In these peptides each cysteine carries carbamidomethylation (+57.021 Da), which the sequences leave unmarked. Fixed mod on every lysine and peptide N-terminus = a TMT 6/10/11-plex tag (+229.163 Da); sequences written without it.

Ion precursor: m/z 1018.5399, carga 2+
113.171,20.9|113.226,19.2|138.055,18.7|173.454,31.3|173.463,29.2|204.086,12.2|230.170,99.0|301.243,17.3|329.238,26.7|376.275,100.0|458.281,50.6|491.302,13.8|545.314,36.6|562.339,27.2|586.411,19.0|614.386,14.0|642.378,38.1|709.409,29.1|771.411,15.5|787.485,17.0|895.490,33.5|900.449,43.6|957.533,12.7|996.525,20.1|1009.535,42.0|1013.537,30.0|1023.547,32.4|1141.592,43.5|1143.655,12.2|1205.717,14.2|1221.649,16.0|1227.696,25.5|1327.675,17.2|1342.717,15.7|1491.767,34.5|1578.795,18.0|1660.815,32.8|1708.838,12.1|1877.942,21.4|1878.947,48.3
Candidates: {"VESPEEIQWFADK": "99%"}
Elemental formula: C88[13C]8H144N18[15N]2O28; Theoretical neutral mass: 2035.0668 Da; Error: -0.8 ppm; Explained intensity: 64%; Bonds covered: 11 of 12; Source protein: Citramalyl-CoA lyase, mitochondrial (CLYBL, Q8N0X4); Taxon: Homo sapiens; Measured neutral mass: 2035.065 Da
Peak assignments:
113.171,20.9 = ?|113.226,19.2 = ?|138.055,18.7 = ?|173.454,31.3 = ?|173.463,29.2 = ?|204.086,12.2 = ?|230.170,99.0 = intact tag|301.243,17.3 = a1|329.238,26.7 = b1|376.275,100.0 = y1|458.281,50.6 = b2|491.302,13.8 = y2|545.314,36.6 = b3|562.339,27.2 = y3|586.411,19.0 = ?|614.386,14.0 = ?|642.378,38.1 = ?|709.409,29.1 = y4|771.411,15.5 = b5|787.485,17.0 = ?|895.490,33.5 = y5|900.449,43.6 = b6|957.533,12.7 = ?|996.525,20.1 = ?|1009.535,42.0 = prec-H2O++|1013.537,30.0 = b7|1023.547,32.4 = y6|1141.592,43.5 = b8|1143.655,12.2 = ?|1205.717,14.2 = ?|1221.649,16.0 = ?|1227.696,25.5 = ?|1327.675,17.2 = b9|1342.717,15.7 = ?|1491.767,34.5 = y10|1578.795,18.0 = y11|1660.815,32.8 = b12|1708.838,12.1 = ?|1877.942,21.4 = ?|1878.947,48.3 = ?
Likely also present: AGGAGVPAFYTPTGYGTLVQEGGSPIK [z=3] - y3 586.41, b6 642.38, y6 787.49, b9 957.53, y9 1143.66, b11 1221.65

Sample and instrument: The sample was sourced from Homo sapiens. Experimental condition: material: sperm from semen; clinical group: normal. The sample was digested using trypsin. How were the spectra acquired? On Orbitrap Fusion, using HCD.